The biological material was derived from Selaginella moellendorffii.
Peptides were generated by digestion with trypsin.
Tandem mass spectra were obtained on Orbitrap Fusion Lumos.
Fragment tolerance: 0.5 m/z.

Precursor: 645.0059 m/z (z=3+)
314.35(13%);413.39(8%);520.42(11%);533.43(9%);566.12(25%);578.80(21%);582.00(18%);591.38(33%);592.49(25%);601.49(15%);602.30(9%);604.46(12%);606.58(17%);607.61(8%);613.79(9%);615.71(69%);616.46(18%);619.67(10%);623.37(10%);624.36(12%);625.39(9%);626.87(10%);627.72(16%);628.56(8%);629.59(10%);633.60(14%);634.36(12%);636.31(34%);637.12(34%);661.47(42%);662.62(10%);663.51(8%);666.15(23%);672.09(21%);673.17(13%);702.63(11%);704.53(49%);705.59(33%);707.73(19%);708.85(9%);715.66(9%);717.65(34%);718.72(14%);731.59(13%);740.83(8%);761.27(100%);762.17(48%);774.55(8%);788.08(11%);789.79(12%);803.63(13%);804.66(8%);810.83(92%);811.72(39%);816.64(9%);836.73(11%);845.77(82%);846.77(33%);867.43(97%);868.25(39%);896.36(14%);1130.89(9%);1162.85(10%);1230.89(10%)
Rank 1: SLLVSPDRDFVIANDGSK
Reliability: confident, 99%
Modified residues: none | Calculated monoisotopic mass: 1931.9953 Da | Error: +0.3 ppm | Backbone bonds with an ion: 9 of 17
What each peak is:
761.27 y14^2
867.43 y16^2
810.83 y15^2
615.71 b11^2
704.53 y7
717.65 y13^2
591.38 y6
566.12 b10^2
672.09 b12^2
707.73 b13^2
606.58 b11-18^2
314.35 b3
803.63 y8
520.42 y5
533.43 y10^2
413.39 b4
804.66 y8 iso1